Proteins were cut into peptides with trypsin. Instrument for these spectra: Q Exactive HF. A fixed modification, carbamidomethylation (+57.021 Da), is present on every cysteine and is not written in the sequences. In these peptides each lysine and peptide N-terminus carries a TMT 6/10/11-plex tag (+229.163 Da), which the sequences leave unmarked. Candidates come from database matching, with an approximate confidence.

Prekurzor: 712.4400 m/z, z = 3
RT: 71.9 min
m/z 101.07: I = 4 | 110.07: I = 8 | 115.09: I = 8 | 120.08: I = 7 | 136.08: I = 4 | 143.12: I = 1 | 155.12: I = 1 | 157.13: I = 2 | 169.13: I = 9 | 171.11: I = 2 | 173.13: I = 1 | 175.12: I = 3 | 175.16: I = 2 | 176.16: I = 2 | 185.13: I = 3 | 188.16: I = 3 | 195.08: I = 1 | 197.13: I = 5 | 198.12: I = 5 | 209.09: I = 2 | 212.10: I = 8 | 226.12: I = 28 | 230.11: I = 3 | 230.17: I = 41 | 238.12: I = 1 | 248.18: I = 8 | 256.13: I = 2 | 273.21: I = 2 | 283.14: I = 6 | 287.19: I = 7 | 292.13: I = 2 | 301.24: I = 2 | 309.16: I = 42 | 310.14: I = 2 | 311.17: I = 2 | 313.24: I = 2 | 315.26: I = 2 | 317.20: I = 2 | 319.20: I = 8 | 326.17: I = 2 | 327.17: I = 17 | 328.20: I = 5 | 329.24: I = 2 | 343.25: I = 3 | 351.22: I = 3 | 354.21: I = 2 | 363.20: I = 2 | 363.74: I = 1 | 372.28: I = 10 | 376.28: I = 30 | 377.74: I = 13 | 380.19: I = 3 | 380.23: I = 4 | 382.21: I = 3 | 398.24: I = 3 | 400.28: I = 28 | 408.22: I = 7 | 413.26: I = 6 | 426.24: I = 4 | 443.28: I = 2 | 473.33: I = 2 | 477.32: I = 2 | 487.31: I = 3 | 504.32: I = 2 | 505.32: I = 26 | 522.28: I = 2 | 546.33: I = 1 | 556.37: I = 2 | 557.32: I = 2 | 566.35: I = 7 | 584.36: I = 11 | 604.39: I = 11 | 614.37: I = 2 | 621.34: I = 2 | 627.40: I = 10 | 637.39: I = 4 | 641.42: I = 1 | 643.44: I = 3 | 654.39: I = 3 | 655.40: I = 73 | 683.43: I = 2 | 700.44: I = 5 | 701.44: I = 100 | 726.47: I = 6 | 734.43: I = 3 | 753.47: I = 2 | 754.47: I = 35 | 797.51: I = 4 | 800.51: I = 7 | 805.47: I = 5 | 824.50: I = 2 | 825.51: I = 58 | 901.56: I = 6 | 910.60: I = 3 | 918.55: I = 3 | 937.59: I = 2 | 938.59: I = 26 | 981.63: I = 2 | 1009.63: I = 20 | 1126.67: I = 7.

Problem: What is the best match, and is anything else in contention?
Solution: GLPSAVALAPQTVPVEK 90%

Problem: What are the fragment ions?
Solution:
imm Q	101.07
AV-28 internal	143.12
AL-28 internal	157.13
VP-28 internal	169.13
AV internal	171.11
AL internal	185.13
VP internal	197.13
PQ-28 internal	198.12
QT-18 internal	212.10
PQ internal	226.12
QT internal	230.11
cleaved tag	230.17
PSA-18 internal	238.12
PSA internal	256.13
b1	287.19
PQT-18 internal	309.16
PVE internal	326.17
PQT internal	327.17
y4^2	351.22
a2	372.28
y1	376.28
b2	400.28
PQTV internal	426.24
y2-18	487.31
y2	505.32
a4	556.37
b4-18	566.35
b4	584.36
y3	604.39
a5	627.40
b5-18	637.39
b5	655.40
y4-18	683.43
y4	701.44
a6	726.47
b6	754.47
a7	797.51
y5	800.51
b7	825.51
y6	901.56
a8	910.60
b8	938.59
a9	981.63
b9	1009.63
y8	1126.67

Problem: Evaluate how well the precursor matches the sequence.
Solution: Error in ppm: +10.0 (calculated m/z 712.4329).